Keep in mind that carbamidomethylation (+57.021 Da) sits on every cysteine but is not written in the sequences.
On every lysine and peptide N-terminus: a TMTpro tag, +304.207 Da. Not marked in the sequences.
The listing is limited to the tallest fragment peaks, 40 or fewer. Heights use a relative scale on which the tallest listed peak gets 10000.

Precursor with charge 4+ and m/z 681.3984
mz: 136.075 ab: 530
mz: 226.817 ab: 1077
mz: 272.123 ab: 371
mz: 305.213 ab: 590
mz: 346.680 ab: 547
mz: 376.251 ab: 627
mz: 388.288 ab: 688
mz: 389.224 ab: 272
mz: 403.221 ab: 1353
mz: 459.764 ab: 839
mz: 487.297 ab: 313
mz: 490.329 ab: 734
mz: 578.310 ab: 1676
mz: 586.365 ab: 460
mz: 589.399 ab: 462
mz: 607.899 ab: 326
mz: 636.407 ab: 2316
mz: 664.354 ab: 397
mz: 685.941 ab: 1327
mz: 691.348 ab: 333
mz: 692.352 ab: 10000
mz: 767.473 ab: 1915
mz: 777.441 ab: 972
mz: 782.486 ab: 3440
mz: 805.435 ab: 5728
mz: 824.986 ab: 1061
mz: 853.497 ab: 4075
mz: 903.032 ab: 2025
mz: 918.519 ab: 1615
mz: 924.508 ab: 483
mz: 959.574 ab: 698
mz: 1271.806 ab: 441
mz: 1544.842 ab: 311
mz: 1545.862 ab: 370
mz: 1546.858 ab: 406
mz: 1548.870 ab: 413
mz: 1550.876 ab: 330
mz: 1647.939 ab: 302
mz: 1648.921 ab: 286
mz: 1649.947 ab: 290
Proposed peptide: ASDNILVGDYVGKPVVQALR
Probability: 99%
Chemical formula: C110[13C]14H206N28[15N]4O35
Calculated monoisotopic mass: 2721.5674 Da
Error: -1.1 ppm
Protein: Putative signal peptide protein containing LysM motif (Bd2473, Q6MKC8)
Protein positions: 487-506
Taxon: Bdellovibrio bacteriovorus
Precursor neutral mass: 2721.564 Da
Labelled peaks: Imm-Y 136.075, int(VGD) 272.123, whole tag 305.213, b1 376.251, y4 487.297, int(GK) 490.329, b3 578.310, y5 586.365, int(VGK) 589.399, y8^2 607.899, y9^2 636.407, a4 664.354, y10^2 685.941, b4 692.352, y11^2 767.473, a5 777.441, y7 782.486, b5 805.435, y12^2 824.986, y13^2 853.497, y14^2 903.032, b6 918.519, y15^2 959.574, y9 1271.806

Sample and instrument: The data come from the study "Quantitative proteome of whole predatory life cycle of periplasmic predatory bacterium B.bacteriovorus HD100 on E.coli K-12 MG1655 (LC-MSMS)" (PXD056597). Species: Bdellovibrio bacteriovorus HD100. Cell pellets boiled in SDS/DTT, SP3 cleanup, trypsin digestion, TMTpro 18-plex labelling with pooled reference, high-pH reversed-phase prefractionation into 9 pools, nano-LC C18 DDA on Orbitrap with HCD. Sample details: strain: HD100 and K-12 MG1655; material: cell pellet; genotype: wild type; medium: Ca/HEPES buffer. Cleaved with trypsin. The instrument used was Orbitrap Fusion Lumos.